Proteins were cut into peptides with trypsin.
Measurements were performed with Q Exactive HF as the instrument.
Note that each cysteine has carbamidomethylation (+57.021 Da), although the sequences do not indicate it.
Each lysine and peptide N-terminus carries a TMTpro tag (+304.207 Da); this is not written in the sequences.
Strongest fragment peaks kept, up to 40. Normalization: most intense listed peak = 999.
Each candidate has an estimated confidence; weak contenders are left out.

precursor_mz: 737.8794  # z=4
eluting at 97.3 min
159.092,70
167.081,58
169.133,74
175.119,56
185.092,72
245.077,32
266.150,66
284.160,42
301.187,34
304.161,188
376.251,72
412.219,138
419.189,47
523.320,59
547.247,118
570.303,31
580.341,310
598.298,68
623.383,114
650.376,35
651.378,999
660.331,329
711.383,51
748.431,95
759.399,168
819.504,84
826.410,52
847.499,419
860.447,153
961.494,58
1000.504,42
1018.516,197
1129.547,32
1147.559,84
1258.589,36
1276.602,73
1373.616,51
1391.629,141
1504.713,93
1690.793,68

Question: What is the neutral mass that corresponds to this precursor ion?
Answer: Multiplying (m/z − 1.00728) by 4 gives a neutral mass of 2947.488 Da.

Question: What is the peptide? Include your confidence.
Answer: AFGAPVPSVQWLDEEGTTVLQDER
Assignment confidence: almost certain

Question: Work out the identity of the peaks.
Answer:
159.092  Imm-W
167.081  int. PS-H2O
175.119  y1
185.092  int. PS
245.077  int. DE
266.150  int. VPS-H2O
284.160  int. VPS
304.161  y2
376.251  b1
412.219  int. PSVQ
419.189  y3
523.320  b2
547.247  y4
580.341  b3
598.298  int. PSVQW
623.383  a4
651.378  b4
660.331  y5
711.383  int. PSVQWL
748.431  b5
759.399  y6
819.504  a6
847.499  b6
860.447  y7
961.494  y8
1000.504  y9-H2O
1018.516  y9
1129.547  y10-H2O
1147.559  y10
1258.589  y11-H2O
1276.602  y11
1373.616  y12-H2O
1391.629  y12
1504.713  y13
1690.793  y14